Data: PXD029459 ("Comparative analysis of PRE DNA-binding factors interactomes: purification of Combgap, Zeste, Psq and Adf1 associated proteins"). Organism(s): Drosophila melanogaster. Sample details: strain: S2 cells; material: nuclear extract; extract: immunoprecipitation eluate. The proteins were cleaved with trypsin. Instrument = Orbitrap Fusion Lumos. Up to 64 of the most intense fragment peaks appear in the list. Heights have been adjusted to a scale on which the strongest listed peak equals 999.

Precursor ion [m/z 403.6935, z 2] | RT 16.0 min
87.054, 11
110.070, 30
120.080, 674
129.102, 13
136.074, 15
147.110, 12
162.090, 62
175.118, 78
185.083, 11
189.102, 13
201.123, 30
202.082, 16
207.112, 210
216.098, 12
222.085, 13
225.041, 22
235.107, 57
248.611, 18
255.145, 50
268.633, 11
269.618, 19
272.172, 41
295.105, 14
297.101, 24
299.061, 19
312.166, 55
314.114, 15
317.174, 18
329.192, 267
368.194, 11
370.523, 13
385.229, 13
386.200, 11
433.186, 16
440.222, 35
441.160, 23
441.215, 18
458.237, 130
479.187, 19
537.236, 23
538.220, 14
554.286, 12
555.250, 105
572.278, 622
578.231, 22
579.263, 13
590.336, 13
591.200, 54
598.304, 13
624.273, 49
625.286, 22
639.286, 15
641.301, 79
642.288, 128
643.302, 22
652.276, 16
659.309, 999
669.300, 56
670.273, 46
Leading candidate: FSNEGPR
P(correct): 0.99
Other possibilities: none
Calculated monoisotopic mass: 805.3719 Da; Intensity explained: 80%; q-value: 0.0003; Residues whose order the peaks leave open: none
Fragment assignments:
87.054, 11 "imm(N)"
110.070, 30 "?"
120.080, 674 "imm(F)"
129.102, 13 "?"
136.074, 15 "?"
147.110, 12 "?"
162.090, 62 "?"
175.118, 78 "y1"
185.083, 11 "?"
189.102, 13 "?"
201.123, 30 "?"
202.082, 16 "internal SN"
207.112, 210 "a2"
216.098, 12 "?"
222.085, 13 "?"
225.041, 22 "?"
235.107, 57 "b2"
248.611, 18 "?"
255.145, 50 "y2-NH3"
268.633, 11 "?"
269.618, 19 "?"
272.172, 41 "y2"
295.105, 14 "?"
297.101, 24 "?"
299.061, 19 "?"
312.166, 55 "y3-NH3"
314.114, 15 "?"
317.174, 18 "?"
329.192, 267 "y3"
368.194, 11 "?"
370.523, 13 "?"
385.229, 13 "?"
386.200, 11 "?"
433.186, 16 "?"
440.222, 35 "y4-H2O"
441.160, 23 "?"
441.215, 18 "?"
458.237, 130 "y4"
479.187, 19 "?"
537.236, 23 "?"
538.220, 14 "?"
554.286, 12 "?"
555.250, 105 "y5-NH3"
572.278, 622 "y5"
578.231, 22 "?"
579.263, 13 "?"
590.336, 13 "?"
591.200, 54 "?"
598.304, 13 "?"
624.273, 49 "?"
625.286, 22 "?"
639.286, 15 "?"
641.301, 79 "y6-H2O"
642.288, 128 "y6-NH3"
643.302, 22 "?"
652.276, 16 "?"
659.309, 999 "y6"
669.300, 56 "?"
670.273, 46 "?"